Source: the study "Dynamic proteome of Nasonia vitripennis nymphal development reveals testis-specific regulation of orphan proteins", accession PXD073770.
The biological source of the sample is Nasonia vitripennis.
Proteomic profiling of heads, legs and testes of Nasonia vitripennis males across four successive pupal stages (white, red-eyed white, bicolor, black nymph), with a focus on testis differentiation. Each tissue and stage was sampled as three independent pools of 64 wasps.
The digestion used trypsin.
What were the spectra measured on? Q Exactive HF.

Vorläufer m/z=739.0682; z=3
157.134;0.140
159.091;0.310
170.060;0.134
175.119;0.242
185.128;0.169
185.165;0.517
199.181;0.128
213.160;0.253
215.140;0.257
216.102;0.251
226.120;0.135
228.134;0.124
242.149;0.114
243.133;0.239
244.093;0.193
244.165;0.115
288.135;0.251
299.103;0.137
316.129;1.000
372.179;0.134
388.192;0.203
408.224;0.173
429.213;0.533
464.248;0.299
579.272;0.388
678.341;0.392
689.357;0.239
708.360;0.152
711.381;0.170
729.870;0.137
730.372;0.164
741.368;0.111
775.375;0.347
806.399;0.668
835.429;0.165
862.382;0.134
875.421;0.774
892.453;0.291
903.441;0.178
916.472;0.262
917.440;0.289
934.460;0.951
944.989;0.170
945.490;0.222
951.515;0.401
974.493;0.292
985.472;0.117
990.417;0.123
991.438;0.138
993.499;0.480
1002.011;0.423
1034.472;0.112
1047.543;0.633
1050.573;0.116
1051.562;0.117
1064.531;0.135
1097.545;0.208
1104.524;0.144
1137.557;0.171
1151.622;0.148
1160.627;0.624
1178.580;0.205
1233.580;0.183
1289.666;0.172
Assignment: IVNGPQILDKYVGESEANIR, 0.90
PTMs: none
Bonds covered: 8 of 19
Precursor neutral mass: 2214.183 Da
Assignments:
157.134;0.140 "?"
159.091;0.310 "?"
170.060;0.134 "?"
175.119;0.242 "y1"
185.128;0.169 "?"
185.165;0.517 "a2"
199.181;0.128 "?"
213.160;0.253 "b2"
215.140;0.257 "?"
216.102;0.251 "?"
226.120;0.135 "?"
228.134;0.124 "?"
242.149;0.114 "?"
243.133;0.239 "?"
244.093;0.193 "?"
244.165;0.115 "?"
288.135;0.251 "?"
299.103;0.137 "?"
316.129;1.000 "?"
372.179;0.134 "?"
388.192;0.203 "?"
408.224;0.173 "?"
429.213;0.533 "y8-H2O++"
464.248;0.299 "b5-NH3"
579.272;0.388 "?"
678.341;0.392 "?"
689.357;0.239 "y6"
708.360;0.152 "?"
711.381;0.170 "?"
729.870;0.137 "?"
730.372;0.164 "?"
741.368;0.111 "?"
775.375;0.347 "?"
806.399;0.668 "?"
835.429;0.165 "?"
862.382;0.134 "?"
875.421;0.774 "y8"
892.453;0.291 "?"
903.441;0.178 "?"
916.472;0.262 "y16++"
917.440;0.289 "?"
934.460;0.951 "?"
944.989;0.170 "y17++"
945.490;0.222 "y17++ isotope"
951.515;0.401 "?"
974.493;0.292 "y9"
985.472;0.117 "?"
990.417;0.123 "?"
991.438;0.138 "?"
993.499;0.480 "y18-NH3++"
1002.011;0.423 "y18++"
1034.472;0.112 "?"
1047.543;0.633 "?"
1050.573;0.116 "?"
1051.562;0.117 "?"
1064.531;0.135 "?"
1097.545;0.208 "?"
1104.524;0.144 "?"
1137.557;0.171 "y10"
1151.622;0.148 "?"
1160.627;0.624 "?"
1178.580;0.205 "?"
1233.580;0.183 "?"
1289.666;0.172 "?"
Further peaks fit a co-eluting peptide: WELLQQVDTSTR [z=2] - b2 316.129, y5 579.272, y6 678.341, y7 806.399, y8 934.460, y9 1047.543, y10 1160.627, y11 1289.666